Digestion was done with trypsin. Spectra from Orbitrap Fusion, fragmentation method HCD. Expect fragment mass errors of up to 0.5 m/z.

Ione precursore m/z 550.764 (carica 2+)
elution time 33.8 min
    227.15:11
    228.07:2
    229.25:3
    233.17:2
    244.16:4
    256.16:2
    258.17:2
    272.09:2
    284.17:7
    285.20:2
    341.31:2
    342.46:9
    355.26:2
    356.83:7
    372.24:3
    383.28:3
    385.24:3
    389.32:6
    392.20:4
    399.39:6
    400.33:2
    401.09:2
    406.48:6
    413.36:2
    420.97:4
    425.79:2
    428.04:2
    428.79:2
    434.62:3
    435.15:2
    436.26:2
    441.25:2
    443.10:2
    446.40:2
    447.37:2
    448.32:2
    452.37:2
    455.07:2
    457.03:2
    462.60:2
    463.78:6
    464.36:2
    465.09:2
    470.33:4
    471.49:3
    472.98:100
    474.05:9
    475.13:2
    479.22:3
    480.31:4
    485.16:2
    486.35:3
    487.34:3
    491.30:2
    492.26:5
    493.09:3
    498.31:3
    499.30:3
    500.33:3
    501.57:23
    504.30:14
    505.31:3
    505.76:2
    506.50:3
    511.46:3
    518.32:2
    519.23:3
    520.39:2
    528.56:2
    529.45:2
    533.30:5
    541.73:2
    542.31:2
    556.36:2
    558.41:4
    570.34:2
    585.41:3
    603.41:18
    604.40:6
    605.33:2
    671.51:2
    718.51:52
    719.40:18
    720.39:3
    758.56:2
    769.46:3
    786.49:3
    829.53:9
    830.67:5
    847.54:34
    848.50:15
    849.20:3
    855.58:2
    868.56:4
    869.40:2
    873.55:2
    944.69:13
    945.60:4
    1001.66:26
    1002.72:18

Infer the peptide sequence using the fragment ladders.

Taking the precursor at m/z 550.764 with its charge of 2+, we get a neutral mass of 1099.513 Da.

Reading from the C-terminal end, the y series starts at water plus a proton (19.018):
y2 233.17: +214.15 = a gap that fits D + V, or L/I + T (order open)
y3 389.32: +156.15 = R
y4 504.30: +114.98 = D
y5 603.41: +99.11 = V
y6 718.51: +115.10 = D
y7 847.54: +129.03 = E
y8 944.69: +97.15 = P
y9 1001.66: +56.97 = G
Gap from the last y ion to MH+: 98.86 = V

Here is the b series, read from the N-terminus and starting from a proton (1.007):
b 383.28: +382.27 = residues left unassigned
b 498.31: +115.03 = D
b 868.56: +370.25 = residues left unassigned
How far from the last b ion to MH+ minus water? 213.95 = a gap that fits D + V, or L/I + T (order open)

That gives VGPEDVDR<gap 214.15>; these steps do not settle the rest.

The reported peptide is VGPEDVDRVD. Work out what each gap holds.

214.15 = VD (calculated 214.095)
Whole peptide: calculated 1099.515 Da, measured 1099.513.

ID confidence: firm, 99%
Peak assignments: 233.17: y2, 383.28: b4, 389.32: y3, 470.33: a5, 472.98: y8^2, 480.31: b5-H2O, 486.35: y4-H2O, 487.34: y4-NH3, 498.31: b5, 501.57: y9^2, 504.30: y4, 505.31: y4+i, 585.41: y5-H2O, 603.41: y5, 604.40: y5+i, 718.51: y6, 719.40: y6+i, 829.53: y7-H2O, 830.67: y7-H2O+i, 847.54: y7, 848.50: y7+i, 868.56: b8, 869.40: b8+i, 944.69: y8, 945.60: y8+i, 1001.66: y9, 1002.72: y9+i